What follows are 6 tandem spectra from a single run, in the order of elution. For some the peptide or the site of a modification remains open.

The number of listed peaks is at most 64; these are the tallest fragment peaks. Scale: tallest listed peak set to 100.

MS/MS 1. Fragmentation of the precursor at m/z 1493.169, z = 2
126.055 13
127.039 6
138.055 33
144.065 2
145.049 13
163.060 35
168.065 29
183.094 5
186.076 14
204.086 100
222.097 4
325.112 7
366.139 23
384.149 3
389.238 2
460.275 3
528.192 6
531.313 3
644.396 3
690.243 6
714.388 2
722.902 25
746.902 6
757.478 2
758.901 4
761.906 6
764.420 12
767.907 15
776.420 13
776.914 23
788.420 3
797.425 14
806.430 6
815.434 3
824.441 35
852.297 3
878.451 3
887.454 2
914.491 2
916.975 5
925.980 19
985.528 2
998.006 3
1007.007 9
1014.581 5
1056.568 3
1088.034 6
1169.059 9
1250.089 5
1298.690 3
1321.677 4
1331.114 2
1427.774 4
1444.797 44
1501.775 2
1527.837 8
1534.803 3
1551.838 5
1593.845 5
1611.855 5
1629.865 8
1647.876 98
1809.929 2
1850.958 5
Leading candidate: N(HexNAc2Hex7)STKQEILAALEK
Confidence in the match: 0.90
Matched peaks:
- HexNAc fragment oxonium, 138.06
- HexNAc fragment oxonium, 144.07
- HexNAc-2H2O oxonium, 168.07
- HexNAc-H2O oxonium, 186.08
- HexNAc oxonium, 204.09
- HexHexNAc oxonium, 366.14
- y3, 389.24
- y4, 460.28
- Hex2HexNAc oxonium, 528.19
- y5, 531.31
- y6, 644.40
- Y0^2, 722.90
- y7, 757.48
- Y1^2, 824.44
- b8, 914.49
- Y2^2, 925.98
- b9, 985.53
- Y3^2, 1007.01
- y9, 1014.58
- b10, 1056.57
- Y4^2, 1088.03
- Y5^2, 1169.06
- b12, 1298.69
- Y0, 1444.80
- Y1, 1647.88
- Y2, 1850.96

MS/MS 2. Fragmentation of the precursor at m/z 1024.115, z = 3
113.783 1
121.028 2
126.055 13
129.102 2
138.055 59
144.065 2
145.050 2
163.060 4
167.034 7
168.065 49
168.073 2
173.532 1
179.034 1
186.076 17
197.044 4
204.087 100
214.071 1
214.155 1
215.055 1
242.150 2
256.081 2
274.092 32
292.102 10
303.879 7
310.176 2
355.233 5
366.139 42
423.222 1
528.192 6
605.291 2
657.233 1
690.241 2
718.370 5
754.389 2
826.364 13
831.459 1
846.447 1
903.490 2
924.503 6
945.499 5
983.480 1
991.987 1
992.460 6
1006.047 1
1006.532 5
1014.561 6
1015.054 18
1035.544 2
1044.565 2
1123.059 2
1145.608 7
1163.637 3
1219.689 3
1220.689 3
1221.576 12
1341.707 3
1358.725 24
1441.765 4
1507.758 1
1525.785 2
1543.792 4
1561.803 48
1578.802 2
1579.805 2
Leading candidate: N(HexNAc3Hex5NeuAc1)VTVNILNDQTK selected as M+1
Confidence in the match: 0.90
Matched peaks:
- y1-18, 129.10
- HexNAc fragment oxonium, 138.06
- HexNAc fragment oxonium, 144.07
- HexNAc-2H2O oxonium, 168.07
- HexNAc-H2O oxonium, 186.08
- HexNAc oxonium, 204.09
- NeuAc-H2O oxonium, 274.09
- NeuAc oxonium, 292.10
- HexHexNAc oxonium, 366.14
- Hex2HexNAc oxonium, 528.19
- y5, 605.29
- HexHexNAcNeuAc oxonium, 657.23
- y6, 718.37
- y7, 831.46
- y8, 945.50
- y9, 1044.57
- y10, 1145.61
- Y0, 1358.73
- Y1, 1561.80

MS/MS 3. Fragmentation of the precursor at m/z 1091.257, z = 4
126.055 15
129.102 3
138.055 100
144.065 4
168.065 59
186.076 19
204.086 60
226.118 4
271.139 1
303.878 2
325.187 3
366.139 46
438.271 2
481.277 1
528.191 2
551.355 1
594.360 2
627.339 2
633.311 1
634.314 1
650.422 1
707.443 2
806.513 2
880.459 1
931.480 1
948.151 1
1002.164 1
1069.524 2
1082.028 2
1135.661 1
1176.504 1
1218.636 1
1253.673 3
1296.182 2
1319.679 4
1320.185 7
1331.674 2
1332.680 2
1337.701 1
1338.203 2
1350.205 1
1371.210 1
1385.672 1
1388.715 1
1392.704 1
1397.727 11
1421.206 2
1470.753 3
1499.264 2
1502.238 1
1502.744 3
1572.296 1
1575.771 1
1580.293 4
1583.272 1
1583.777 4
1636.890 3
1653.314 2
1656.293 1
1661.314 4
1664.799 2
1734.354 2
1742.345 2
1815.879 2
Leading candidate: GVPQVLIVITDGESHDADKLN(HexNAc4Hex5Fuc1)ATAK selected as M+2
Confidence in the match: 0.90
Matched peaks:
- a2, 129.10
- HexNAc fragment oxonium, 138.06
- HexNAc fragment oxonium, 144.07
- HexNAc-2H2O oxonium, 168.07
- HexNAc-H2O oxonium, 186.08
- HexNAc oxonium, 204.09
- int PQ, 226.12
- int VPQ, 325.19
- HexHexNAc oxonium, 366.14
- int PQVL, 438.27
- b5, 481.28
- Hex2HexNAc oxonium, 528.19
- int PQVLI, 551.36
- b6, 594.36
- int PQVLIV, 650.42
- b7, 707.44
- b8, 806.51
- b11, 1135.66
- Y0^2, 1296.18
- Y1^2, 1397.73
- Y1+Fuc^2, 1470.75
- Y2^2, 1499.26
- Y2+Fuc^2, 1572.30
- Y3^2, 1580.29
- Y4^2, 1661.31
- Y5^2, 1742.35

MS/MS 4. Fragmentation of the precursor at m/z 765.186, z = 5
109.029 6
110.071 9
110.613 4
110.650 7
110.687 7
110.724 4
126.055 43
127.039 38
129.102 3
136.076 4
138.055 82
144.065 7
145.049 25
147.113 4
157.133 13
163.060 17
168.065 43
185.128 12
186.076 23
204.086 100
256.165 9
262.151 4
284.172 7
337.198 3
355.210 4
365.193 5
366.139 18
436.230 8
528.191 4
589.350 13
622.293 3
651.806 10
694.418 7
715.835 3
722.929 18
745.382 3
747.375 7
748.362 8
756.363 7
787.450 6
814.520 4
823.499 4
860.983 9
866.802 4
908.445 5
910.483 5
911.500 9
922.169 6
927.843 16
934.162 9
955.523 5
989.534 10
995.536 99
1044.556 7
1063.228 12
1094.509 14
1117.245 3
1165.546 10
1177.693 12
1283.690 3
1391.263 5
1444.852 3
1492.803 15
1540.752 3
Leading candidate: ALAYGEKN(HexNAc2Hex3Fuc1)LTFEGPLPEKIELLAHK selected as M+2
Confidence in the match: 0.90
Matched peaks:
- imm(H), 110.07
- y1-18, 129.10
- imm(Y), 136.08
- HexNAc fragment oxonium, 138.06
- HexNAc fragment oxonium, 144.07
- y1, 147.11
- a2, 157.13
- HexNAc-2H2O oxonium, 168.07
- b2, 185.13
- HexNAc-H2O oxonium, 186.08
- HexNAc oxonium, 204.09
- b3, 256.17
- y2, 284.17
- y3-18, 337.20
- y3, 355.21
- HexHexNAc oxonium, 366.14
- Hex2HexNAc oxonium, 528.19
- y10^2, 589.35
- y12^2, 694.42
- y13^2, 722.93
- y14^2, 787.45
- y7, 823.50
- y15^2, 860.98
- y16^2, 911.50
- Y0^3, 927.84
- Y1^3, 995.54
- Y2^3, 1063.23
- Y3^3, 1117.25
- y10, 1177.69
- Y0^2, 1391.26
- y13, 1444.85
- Y1^2, 1492.80

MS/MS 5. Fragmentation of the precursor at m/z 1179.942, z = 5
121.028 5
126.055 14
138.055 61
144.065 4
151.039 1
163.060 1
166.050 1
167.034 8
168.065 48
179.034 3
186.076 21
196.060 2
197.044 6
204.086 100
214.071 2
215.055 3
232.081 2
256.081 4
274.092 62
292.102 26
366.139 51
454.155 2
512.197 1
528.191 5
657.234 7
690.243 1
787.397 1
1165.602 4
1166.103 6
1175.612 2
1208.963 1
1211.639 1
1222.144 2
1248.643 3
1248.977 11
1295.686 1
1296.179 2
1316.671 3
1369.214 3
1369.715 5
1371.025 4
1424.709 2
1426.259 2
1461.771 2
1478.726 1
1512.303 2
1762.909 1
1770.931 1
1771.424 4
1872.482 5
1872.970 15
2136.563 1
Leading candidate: unassigned

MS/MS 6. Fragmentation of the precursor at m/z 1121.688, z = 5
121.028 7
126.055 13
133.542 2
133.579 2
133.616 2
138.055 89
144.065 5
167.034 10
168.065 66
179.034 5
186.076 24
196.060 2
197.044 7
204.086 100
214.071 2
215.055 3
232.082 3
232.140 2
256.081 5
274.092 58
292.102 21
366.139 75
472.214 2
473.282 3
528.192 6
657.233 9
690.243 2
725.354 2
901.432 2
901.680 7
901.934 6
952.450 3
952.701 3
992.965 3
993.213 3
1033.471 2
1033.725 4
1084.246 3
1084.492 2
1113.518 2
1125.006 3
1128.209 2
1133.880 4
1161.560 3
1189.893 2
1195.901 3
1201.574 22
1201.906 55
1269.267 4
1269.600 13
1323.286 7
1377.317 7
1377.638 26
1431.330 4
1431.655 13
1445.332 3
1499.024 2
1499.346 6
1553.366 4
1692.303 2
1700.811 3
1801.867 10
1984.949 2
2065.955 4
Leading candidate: unidentified

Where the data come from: The sample was sourced from Homo sapiens. Experimental condition: material: right atrium biopsy; clinical group: mitral valve regurgitation; fraction: 4. Protease for the digest: trypsin. How were the spectra acquired? On Q Exactive, using HCD.